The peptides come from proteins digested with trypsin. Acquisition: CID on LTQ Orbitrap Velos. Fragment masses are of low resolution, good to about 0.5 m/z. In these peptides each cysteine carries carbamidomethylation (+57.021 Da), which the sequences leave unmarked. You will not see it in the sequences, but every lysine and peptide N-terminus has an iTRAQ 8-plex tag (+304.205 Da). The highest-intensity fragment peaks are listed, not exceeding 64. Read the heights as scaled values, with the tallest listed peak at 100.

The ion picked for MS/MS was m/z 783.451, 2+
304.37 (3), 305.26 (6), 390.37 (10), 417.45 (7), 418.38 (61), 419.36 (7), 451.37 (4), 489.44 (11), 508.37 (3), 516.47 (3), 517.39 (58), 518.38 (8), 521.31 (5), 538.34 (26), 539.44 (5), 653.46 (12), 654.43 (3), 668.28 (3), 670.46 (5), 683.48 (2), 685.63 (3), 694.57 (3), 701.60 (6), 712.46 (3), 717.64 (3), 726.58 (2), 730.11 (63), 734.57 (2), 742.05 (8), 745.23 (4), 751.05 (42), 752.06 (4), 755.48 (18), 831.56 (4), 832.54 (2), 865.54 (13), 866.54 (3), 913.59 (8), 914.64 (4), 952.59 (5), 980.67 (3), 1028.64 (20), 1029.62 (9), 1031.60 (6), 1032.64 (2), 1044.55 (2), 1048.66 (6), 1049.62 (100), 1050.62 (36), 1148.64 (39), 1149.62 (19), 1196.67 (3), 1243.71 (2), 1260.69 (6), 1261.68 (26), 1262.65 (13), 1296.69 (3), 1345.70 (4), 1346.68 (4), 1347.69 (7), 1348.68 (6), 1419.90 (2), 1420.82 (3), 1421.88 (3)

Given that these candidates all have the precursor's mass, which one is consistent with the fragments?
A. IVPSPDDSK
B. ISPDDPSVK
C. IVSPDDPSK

Option A. Number of matched b and y ions: 12 for A, 6 for B and 9 for C.

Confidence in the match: 99%
Peak identities: 390.37 a1, 418.38 b1, 419.36 b1 isotope, 451.37 y1, 489.44 a2, 517.39 b2, 518.38 b2 isotope, 521.31 y2-NH3, 538.34 y2, 539.44 y2 isotope, 653.46 y3, 654.43 y3 isotope, 683.48 b4-H2O, 701.60 b4, 865.54 y5, 866.54 y5 isotope, 913.59 b6, 914.64 b6 isotope, 952.59 y6, 1028.64 b7, 1029.62 b7 isotope, 1031.60 y7-H2O, 1049.62 y7, 1050.62 y7 isotope, 1148.64 y8, 1149.62 y8 isotope